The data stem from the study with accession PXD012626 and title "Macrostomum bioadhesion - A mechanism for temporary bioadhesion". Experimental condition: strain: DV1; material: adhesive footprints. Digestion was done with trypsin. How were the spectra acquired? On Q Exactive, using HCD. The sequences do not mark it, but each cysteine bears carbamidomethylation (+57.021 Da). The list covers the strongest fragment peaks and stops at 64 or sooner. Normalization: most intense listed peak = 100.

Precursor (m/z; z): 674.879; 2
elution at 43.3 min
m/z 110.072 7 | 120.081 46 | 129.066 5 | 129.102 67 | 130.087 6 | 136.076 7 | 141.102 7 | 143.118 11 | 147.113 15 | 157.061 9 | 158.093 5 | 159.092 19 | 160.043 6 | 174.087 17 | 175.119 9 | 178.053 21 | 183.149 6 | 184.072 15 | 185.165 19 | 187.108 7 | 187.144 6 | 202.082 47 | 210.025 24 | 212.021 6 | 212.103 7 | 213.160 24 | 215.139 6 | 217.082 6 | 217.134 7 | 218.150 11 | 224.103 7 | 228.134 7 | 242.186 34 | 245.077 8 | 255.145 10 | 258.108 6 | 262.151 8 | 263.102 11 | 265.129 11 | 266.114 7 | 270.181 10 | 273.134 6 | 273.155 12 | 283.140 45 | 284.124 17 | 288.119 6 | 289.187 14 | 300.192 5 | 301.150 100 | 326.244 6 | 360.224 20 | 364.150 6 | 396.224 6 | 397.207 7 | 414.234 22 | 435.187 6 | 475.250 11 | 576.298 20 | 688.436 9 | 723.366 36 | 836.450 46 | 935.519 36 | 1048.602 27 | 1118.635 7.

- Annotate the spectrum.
  y(1) = 147.113, y(2) = 218.150, y(3) = 289.187, y(4) = 360.224, y(5) = 475.250, y(6) = 576.298, y(7) = 723.366, y(8) = 836.450, y(9) = 935.519, y(10) = 1048.602, b(2) = 202.082, b(3) = 301.150, b(4) = 414.234, y(1)-H2O = 129.102, y(1)-NH3 = 130.087, b(2)-H2O = 184.072, b(3)-H2O = 283.140, b(3)-NH3 = 284.124, b(4)-H2O = 396.224, b(4)-NH3 = 397.207, a(2) = 174.087, a(3) = 273.155, int(VL-CO) = 185.165, int(SV) = 187.108, int(VL) = 213.160, int(TD) = 217.082, int(DAA) = 258.108, int(TDA) = 288.119, int(SVL) = 300.192, int(LVL) = 326.244, int(FTD) = 364.150, int(FTDA) = 435.187, imm F = 120.081

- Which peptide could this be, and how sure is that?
  #1 NSVLVLFTDAAAK - high

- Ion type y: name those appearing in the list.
  y1, y2, y3, y4, y5, y6, y7, y8, y9 and y10.

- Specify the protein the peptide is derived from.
  VWFA domain-containing protein (A0A1I8H6R5), residues 395 to 407 (shared; other genes: 11).

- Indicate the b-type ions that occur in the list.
  b2, b3 and b4.

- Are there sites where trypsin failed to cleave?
  The peptide contains none.